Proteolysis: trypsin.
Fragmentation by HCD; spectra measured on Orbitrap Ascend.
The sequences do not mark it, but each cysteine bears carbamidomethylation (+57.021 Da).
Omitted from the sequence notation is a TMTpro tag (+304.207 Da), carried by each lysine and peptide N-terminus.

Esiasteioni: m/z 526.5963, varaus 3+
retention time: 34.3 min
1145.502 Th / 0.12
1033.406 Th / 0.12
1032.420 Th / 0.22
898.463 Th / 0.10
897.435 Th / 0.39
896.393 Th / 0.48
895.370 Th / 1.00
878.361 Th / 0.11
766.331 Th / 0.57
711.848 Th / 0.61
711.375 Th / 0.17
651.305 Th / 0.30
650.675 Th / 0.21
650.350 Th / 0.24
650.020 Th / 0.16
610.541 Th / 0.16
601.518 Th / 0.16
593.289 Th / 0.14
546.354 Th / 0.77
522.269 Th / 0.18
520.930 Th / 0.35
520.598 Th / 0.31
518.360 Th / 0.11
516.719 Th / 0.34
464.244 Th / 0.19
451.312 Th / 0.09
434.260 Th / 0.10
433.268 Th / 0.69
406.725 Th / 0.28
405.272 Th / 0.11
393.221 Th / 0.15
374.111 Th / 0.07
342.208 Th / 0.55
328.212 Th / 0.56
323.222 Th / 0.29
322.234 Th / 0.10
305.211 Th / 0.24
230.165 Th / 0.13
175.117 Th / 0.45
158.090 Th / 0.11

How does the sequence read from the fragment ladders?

A neutral mass of 1576.767 Da follows from the precursor at m/z 526.5963 with charge 3+.

y ions read from the C-terminal end; the starting point is water plus a proton (19.018):
y1 175.117: +156.099 = R
y3 393.221: +218.104 = a gap that could be A + F
y4 522.269: +129.048 = E
y5 651.305: +129.036 = E
y6 766.331: +115.026 = D
y7 895.370: +129.039 = E
y8 1032.420: +137.050 = H
y9 1145.502: +113.082 = L/I
What is left from the last y ion to MH+: 432.27 = Q with the terminal +304.21

b series from the N-terminal end, starting value H+ (1.007):
b1 433.268: +432.261 = Q with the terminal +304.21
b2 546.354: +113.086 = L/I

So far the sequence reads QLHEDEE<218.104>R, with masses in place of the unread parts. Leu and Ile weigh the same, so both are written L.

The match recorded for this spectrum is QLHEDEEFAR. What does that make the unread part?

218.104: FA, 218.106 by calculation
The peptide's calculated mass is 1576.781 Da.

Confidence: secure
Explained peaks:
895.370	y(7)
546.354	b(2)
433.268	b(1)
766.331	y(6)
342.208	b(3)++
175.117	y(1)
520.930	parent-H2O+++ isotope
516.719	y(8)++
520.598	parent-H2O+++
651.305	y(5)
406.725	b(4)++
305.211	whole tag
1032.420	y(8)
464.244	b(5)++
522.269	y(4)
393.221	y(3)
593.289	b(7)++
1145.502	y(9)
158.090	y(1)-NH3
405.272	a(1)
518.360	a(2)